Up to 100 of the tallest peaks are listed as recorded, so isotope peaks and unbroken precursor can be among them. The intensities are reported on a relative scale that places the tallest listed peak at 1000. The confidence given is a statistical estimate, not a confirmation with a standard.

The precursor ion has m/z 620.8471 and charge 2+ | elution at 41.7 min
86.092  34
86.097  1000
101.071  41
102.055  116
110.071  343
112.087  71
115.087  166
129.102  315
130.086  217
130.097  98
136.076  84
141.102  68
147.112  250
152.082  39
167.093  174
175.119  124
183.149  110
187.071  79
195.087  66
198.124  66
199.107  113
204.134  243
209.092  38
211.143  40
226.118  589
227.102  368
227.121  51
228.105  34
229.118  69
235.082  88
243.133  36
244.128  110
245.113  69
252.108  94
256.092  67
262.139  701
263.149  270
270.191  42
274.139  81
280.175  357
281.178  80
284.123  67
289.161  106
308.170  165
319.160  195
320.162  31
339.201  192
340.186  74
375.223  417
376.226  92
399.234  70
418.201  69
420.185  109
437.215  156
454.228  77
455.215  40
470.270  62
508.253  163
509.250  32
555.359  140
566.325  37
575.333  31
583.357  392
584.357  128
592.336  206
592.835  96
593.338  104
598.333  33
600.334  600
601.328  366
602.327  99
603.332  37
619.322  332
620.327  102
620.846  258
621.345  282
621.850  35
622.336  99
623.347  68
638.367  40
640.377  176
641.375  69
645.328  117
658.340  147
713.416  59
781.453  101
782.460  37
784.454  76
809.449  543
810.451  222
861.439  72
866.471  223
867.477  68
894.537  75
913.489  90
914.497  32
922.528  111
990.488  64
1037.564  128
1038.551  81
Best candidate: unidentified
Neutral mass: 1239.680 Da

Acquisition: Digestion: trypsin. Mass spectrometer: Q Exactive HF. Fragmentation method: HCD.